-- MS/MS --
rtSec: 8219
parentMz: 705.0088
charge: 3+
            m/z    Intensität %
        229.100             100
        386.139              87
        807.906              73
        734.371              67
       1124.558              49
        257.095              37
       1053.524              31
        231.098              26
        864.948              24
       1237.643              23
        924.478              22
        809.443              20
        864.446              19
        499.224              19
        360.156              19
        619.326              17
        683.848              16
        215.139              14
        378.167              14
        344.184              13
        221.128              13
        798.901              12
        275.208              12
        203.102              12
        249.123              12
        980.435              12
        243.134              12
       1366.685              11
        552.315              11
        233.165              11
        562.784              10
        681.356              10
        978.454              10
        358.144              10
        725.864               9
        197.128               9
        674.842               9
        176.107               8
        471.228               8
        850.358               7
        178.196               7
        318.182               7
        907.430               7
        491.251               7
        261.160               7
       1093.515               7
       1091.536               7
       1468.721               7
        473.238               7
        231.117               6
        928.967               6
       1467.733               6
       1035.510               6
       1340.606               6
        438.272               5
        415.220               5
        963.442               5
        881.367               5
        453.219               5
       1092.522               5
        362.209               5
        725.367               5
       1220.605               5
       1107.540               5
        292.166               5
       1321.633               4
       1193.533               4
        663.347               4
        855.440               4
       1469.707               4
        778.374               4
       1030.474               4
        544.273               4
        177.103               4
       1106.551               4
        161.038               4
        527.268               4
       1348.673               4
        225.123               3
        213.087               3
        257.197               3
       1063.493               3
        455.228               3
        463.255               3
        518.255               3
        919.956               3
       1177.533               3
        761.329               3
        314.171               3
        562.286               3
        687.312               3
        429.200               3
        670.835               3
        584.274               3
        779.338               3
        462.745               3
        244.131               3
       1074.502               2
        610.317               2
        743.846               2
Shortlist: {"C[Pyro-carbamidomethyl]LELFTELAEDKENYKK": "likely, 75%"}
Neutral mass: 2112.005 Da
Fragment assignments: a2+ (229.100) | b3+ (386.139) | y13++ (807.906) | y12++ (734.371) | y9+ (1124.558) | b2+ (257.095) | y8+ (1053.524) | internal-TE (231.098) | y14++ isotope (864.948) | y10+ (1237.643) | y7+ (924.478) | y14++ (864.446) | b4+ (499.224) | internal-FTE-H2O (360.156) | y10++ (619.326) | y11++ (683.848) | internal-LE-CO (215.139) | internal-FTE (378.167) | internal-TEL (344.184) | internal-FT-CO (221.128) | y13-H2O++ (798.901) | y2+ (275.208) | internal-TE-CO (203.102) | internal-FT (249.123) | internal-LE (243.134) | y11+ (1366.685) | y4+ (552.315) | internal-LF-CO (233.165) | y9++ (562.784) | y5+ (681.356) | a3+ (358.144) | y12-NH3++ (725.864) | y11-H2O++ (674.842) | a4+ (471.228) | internal-ELFT (491.251) | internal-LF (261.160) | y15++ (928.967) | y12+ (1467.733) | y8-H2O+ (1035.510) | y3+ (438.272) | internal-TELA (415.220) | internal-LFT (362.209) | y12-H2O++ (725.367) | y9-NH3+ (1107.540) | internal-YK (292.166) | y5-H2O+ (663.347) | y14-H2O++ (855.440) | y9-H2O+ (1106.551) | y8++ (527.268) | y11-H2O+ (1348.673) | internal-LE-H2O (225.123) | internal-TE-H2O (213.087) | y2-H2O+ (257.197) | y8-H2O++ (518.255) | y15-H2O++ (919.956) | internal-ELA (314.171) | internal-LAED (429.200) | y7++ (462.745) | internal-DK (244.131) | y10-H2O++ (610.317)

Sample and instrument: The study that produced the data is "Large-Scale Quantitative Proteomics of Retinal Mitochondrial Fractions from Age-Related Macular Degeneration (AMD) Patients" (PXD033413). Species of origin: Homo sapiens. Recorded for this sample: material: retinal pigment epithelium, organelle-enriched fraction; clinical group: early AMD (Minnesota Grading System stage 2). enzyme=trypsin. Measurements were performed with Orbitrap Fusion Lumos as the instrument.